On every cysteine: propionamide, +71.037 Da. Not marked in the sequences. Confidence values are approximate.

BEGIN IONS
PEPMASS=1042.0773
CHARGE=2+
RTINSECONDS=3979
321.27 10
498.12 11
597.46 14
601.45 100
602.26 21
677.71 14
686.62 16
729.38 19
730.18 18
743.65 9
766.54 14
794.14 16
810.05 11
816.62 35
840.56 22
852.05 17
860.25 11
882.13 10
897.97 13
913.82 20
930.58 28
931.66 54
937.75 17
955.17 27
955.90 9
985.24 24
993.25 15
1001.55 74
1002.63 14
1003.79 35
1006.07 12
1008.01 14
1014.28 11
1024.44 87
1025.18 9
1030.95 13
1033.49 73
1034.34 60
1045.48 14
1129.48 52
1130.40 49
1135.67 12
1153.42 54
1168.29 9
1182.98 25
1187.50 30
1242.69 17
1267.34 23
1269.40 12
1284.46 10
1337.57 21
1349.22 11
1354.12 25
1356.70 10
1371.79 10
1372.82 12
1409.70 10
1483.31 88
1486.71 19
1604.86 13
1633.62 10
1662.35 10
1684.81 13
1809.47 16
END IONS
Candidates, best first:
1) AVEVVVDELKANSKPVETR: 0.99
Modified residues: none | Monoisotopic mass: 2082.1321 Da | Mass error: +3.8 ppm | Bond coverage: 12 of 18 | Protein: Chaperonin GroEL (groL, A0A4P9CBZ7) | Residues: 122-140 | Taxon: Eubacterium maltosivorans | Precursor neutral mass: 2082.140 Da | Order taken from the database: A1-V4, P15-T18
Explained peaks: 601.45 [y5], 1001.55 [y9], 1033.49 [prec-H2O²⁺], 1153.42 [b11], 1129.48 [y10], 816.62 [y7], 930.58 [y8], 955.17 [b18²⁺], 602.26 [y5 13C], 1337.57 [b13-NH3], 1486.71 [y13], 729.38 [y6], 1242.69 [y11], 686.62 [y12²⁺], 597.46 [b6], 1002.63 [y9 13C], 1684.81 [y15], 1135.67 [b11-H2O], 498.12 [b5], 1371.79 [y12]

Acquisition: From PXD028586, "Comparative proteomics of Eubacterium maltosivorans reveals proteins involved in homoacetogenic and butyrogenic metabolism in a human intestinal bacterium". Sample origin: Eubacterium maltosivorans. Cleaved with trypsin. Fragmentation by CID; spectra measured on LTQ Orbitrap. The fragment scans are low resolution (about ±0.5 m/z).